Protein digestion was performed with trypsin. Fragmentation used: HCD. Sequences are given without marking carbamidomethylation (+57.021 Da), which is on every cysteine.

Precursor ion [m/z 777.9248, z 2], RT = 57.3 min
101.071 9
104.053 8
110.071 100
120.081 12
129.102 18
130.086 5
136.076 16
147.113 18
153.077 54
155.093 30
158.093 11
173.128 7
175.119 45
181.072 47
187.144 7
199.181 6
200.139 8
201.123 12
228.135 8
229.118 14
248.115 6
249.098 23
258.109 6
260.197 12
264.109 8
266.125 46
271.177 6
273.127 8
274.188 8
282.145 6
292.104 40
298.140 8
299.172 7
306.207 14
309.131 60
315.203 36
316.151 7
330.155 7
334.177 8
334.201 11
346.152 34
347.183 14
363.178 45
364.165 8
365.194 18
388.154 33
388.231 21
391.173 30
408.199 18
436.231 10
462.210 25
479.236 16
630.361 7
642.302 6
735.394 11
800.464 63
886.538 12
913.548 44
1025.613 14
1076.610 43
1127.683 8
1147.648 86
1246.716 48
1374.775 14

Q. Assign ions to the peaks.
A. 175.12 (y1); 274.19 (y2); 388.23 (y3); 630.36 (y5); 800.46 (y7); 913.55 (y8); 1076.61 (y9); 1147.65 (y10); 1246.72 (y11); 1374.78 (y12); 181.07 (b1); 309.13 (b2); 408.20 (b3); 479.24 (b4); 642.30 (b5); 158.09 (y1-17); 292.10 (b2-17); 391.17 (b3-17); 462.21 (b4-17); 153.08 (a1); 200.14 (internal QV-28); 228.14 (internal QV); 299.17 (internal QVA); 334.18 (internal VAY); 101.07 (imm Q); 110.07 (imm H); 136.08 (imm Y)

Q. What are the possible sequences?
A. [+43.0058]-HQVAYLGLLENVR (0.99)